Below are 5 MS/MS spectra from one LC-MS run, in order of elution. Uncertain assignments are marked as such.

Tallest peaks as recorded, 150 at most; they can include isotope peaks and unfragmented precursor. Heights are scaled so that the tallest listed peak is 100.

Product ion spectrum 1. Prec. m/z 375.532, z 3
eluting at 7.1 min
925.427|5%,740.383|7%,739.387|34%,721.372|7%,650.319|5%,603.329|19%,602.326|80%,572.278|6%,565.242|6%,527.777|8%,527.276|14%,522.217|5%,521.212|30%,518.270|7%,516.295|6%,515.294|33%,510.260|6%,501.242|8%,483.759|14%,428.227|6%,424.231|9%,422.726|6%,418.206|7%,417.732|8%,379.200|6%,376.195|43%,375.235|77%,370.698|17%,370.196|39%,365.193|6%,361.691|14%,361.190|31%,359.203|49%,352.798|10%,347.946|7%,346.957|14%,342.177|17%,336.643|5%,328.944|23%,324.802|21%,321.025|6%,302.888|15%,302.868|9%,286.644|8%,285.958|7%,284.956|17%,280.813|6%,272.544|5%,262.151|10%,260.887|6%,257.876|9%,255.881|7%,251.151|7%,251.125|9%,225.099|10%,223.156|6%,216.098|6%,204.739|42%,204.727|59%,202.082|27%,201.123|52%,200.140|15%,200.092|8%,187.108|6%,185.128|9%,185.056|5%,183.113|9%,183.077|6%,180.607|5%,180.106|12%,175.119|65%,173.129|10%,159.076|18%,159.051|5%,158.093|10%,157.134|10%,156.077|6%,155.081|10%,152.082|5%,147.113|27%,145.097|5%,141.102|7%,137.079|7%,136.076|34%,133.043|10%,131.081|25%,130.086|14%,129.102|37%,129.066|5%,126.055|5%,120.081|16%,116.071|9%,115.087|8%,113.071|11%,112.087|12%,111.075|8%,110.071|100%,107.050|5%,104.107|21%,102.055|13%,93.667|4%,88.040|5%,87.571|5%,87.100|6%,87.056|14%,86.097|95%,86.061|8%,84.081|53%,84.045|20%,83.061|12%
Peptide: ASNLHSGVPSR
Confidence in the match: moderate, 75%
Alternative assignments: something unlisted - very weak, 25%
Peak assignments: 110.071 = imm. H | 86.097 = imm. L/I | 602.326 = y6 | 175.119 = y1 | 359.203 = y3 | 370.196 = y7++ | 739.387 = y7 | 515.294 = y5 | 361.190 = y7-H2O++ | 202.082 = internal SN | 131.081 = a2 | 603.329 = y6 iso1 | 159.076 = b2 | 370.698 = y7++ iso1 | 342.177 = y3-NH3 | 527.276 = y10++ | 361.691 = y7-H2O++ iso1 | 87.056 = imm. N | 483.759 = y9++ | 112.087 = imm. R-NH3 | 180.106 = y3++ | 262.151 = y2 | 225.099 = internal HS | 158.093 = y1-NH3 | 111.075 = imm. H iso1 | 527.777 = y10++ iso1 | 417.732 = y8-H2O++ | 740.383 = y7 iso1 | 518.270 = y10-H2O++ | 251.151 = internal LH | 721.372 = y7-H2O | 516.295 = y5 iso1 | 365.193 = internal NLH | 87.100 = imm. L/I iso1 | 223.156 = internal LH-CO | 180.607 = y3++ iso1

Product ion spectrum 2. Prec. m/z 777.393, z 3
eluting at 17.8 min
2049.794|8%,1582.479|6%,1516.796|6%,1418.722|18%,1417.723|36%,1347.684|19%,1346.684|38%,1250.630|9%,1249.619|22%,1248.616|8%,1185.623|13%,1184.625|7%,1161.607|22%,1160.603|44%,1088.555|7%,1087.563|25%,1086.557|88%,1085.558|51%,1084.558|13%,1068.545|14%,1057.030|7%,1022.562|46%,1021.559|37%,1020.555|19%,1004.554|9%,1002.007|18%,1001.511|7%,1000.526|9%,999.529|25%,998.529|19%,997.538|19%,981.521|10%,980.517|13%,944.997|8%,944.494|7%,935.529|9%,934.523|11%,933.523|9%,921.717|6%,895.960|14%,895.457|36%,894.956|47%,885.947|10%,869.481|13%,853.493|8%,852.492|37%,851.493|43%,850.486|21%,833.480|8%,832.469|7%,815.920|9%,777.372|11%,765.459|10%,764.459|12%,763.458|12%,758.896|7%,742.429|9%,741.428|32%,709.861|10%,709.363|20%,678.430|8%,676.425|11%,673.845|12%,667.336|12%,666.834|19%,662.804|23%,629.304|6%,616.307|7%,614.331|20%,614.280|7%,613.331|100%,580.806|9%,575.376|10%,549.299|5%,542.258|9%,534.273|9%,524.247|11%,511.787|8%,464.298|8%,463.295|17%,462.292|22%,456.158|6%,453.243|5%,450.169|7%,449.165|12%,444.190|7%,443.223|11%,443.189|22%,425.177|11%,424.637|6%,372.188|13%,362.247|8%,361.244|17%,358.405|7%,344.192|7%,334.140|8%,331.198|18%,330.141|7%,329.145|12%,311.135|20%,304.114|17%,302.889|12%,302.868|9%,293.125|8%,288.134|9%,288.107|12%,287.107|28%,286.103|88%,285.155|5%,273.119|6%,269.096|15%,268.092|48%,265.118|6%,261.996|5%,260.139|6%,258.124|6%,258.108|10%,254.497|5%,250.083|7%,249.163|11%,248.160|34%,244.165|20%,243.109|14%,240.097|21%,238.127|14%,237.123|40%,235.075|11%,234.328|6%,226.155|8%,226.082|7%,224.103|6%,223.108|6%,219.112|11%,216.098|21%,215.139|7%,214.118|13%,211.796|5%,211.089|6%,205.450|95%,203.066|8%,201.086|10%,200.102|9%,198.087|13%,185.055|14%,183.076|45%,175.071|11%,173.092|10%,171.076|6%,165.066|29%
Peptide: [Acetyl]-ASQNVGTNVAWYQQKPGQSPK
Confidence in the match: moderate, 75%
Alternative assignments: something unlisted - very weak, 25%
Peak assignments: 613.331 = y6 | 894.956 = y16++ | 183.076 = b2-H2O | 1160.603 = y10 | 1346.684 = y11 | 895.457 = y16++ iso1 | 1417.723 = y12 | 741.428 = y7 | 1161.607 = y10 iso1 | 443.189 = b4 | 709.363 = y12++ | 311.135 = b3-H2O | 614.331 = y6 iso1 | 244.165 = y2 | 1347.684 = y11 iso1 | 997.538 = y9 | 1418.722 = y12 iso1 | 331.198 = y3 | 895.960 = y16++ iso2 | 980.517 = y9-NH3 | 869.481 = y8 | 372.188 = internal NVGT | 673.845 = y11++ | 329.145 = b3 | 524.247 = b5-H2O | 425.177 = b4-H2O | 885.947 = y16-H2O++ | 173.092 = a2 | 709.861 = y12++ iso1 | 201.086 = b2 | 981.521 = y9-NH3 iso1 | 742.429 = y7 iso1 | 542.258 = b5 | 580.806 = y10++ | 815.920 = y14++ | 944.997 = y17++ iso1 | 226.155 = y2-H2O | 444.190 = b4 iso1 | 758.896 = y13++ | 1001.511 = y18++ | 1057.030 = y19-NH3++ | 944.494 = y17++ | 330.141 = internal SQN | 273.119 = internal GTN | 1516.796 = y13 | 285.155 = internal NVA

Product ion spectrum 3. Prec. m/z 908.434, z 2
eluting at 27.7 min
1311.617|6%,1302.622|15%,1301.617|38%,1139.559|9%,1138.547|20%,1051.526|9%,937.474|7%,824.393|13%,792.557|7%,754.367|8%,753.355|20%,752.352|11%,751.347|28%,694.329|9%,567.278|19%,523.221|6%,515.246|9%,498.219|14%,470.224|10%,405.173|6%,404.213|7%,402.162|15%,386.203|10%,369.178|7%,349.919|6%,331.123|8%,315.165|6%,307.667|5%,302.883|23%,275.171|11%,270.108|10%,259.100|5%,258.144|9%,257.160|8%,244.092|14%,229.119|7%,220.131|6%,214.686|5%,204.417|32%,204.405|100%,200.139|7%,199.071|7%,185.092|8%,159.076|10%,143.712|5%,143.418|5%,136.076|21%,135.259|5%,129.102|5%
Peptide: ASENIYSNLAWYQ[Deamidated]QK
Confidence in the match: very strong, 98%
Peak assignments: 1301.617 = y10 | 136.076 = imm. Y | 1138.547 = y9 | 753.355 = y5 | 567.278 = y4 | 1302.622 = y10 iso1 | 402.162 = b4 | 498.219 = b5-NH3 | 824.393 = y6 | 275.171 = y2 | 270.108 = b3-H2O | 159.076 = b2 | 386.203 = y3-H2O | 258.144 = y2-NH3 | 515.246 = b5 | 1139.559 = y9 iso1 | 1051.526 = y8 | 257.160 = y2-H2O | 331.123 = internal SEN | 937.474 = y7 | 404.213 = y3 | 315.165 = internal SNL | 129.102 = y1-H2O

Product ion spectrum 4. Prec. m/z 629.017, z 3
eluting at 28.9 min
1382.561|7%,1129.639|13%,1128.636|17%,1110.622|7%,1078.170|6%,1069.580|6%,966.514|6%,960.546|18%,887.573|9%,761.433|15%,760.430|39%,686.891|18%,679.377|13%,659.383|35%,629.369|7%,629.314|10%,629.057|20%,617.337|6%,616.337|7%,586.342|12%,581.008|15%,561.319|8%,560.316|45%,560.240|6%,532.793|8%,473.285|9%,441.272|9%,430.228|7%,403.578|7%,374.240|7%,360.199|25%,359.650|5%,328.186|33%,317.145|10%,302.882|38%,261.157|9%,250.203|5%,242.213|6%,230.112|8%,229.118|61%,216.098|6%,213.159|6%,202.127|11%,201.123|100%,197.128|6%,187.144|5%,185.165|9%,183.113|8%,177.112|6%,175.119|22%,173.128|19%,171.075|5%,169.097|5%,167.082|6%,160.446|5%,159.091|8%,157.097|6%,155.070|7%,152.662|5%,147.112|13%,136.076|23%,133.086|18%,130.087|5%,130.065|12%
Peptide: DIVLTQSPASLTVSLGQR
Confidence in the match: moderate, 75%
Alternative assignments: something unlisted - very weak, 25%
Peak assignments: 201.123 = a2 | 229.118 = b2 | 560.316 = y5 | 760.430 = y7 | 659.383 = y6 | 328.186 = b3 | 360.199 = y3 | 175.119 = y1 | 960.546 = y9 | 1128.636 = y11 | 761.433 = y7 iso1 | 1129.639 = y11 iso1 | 202.127 = a2 iso1 | 317.145 = internal TQS | 473.285 = y4 | 185.165 = internal IV-CO | 441.272 = b4 | 561.319 = y5 iso1 | 230.112 = internal TQ | 1110.622 = y11-H2O | 430.228 = internal LTQS | 216.098 = internal QS | 213.159 = internal IV | 169.097 = internal PA

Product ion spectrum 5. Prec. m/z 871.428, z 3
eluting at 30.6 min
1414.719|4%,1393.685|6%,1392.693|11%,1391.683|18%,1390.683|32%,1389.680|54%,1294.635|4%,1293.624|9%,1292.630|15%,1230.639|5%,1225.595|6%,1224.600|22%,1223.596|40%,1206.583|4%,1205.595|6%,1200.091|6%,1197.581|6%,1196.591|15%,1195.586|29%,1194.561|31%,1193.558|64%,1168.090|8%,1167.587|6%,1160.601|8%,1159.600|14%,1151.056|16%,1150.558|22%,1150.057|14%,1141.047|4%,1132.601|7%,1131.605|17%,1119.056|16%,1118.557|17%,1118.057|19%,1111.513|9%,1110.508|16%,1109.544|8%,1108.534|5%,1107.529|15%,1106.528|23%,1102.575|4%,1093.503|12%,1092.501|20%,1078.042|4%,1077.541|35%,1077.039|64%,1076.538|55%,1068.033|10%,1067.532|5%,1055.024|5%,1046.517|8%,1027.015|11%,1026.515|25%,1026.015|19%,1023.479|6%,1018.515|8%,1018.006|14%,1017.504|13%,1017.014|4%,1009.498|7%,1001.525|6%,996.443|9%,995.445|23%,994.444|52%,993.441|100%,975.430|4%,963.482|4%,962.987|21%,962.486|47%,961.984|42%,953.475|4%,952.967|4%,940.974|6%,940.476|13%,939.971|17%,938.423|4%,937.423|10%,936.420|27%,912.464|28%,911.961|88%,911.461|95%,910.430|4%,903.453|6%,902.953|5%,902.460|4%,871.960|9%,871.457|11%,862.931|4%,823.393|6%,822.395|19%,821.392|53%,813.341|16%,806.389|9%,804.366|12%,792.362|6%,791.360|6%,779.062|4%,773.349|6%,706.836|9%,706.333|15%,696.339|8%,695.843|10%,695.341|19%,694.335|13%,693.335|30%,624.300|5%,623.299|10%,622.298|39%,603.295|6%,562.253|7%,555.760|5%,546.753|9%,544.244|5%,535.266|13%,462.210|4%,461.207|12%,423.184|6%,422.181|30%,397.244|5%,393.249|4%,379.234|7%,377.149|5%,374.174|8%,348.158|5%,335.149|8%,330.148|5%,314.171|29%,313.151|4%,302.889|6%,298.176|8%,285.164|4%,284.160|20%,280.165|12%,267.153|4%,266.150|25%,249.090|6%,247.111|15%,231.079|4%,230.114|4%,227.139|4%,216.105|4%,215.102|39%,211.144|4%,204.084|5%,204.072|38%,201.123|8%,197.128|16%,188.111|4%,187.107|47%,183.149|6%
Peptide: unidentified

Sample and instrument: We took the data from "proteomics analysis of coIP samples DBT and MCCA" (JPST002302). Material from Mus musculus was analysed. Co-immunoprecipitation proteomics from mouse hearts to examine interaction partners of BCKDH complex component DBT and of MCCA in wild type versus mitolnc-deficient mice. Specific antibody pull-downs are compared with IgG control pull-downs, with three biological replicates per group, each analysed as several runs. The sample: treatment: IgG control pull-down. Protein digestion was performed with trypsin. Fragment spectra were generated by HCD and measured on Q Exactive.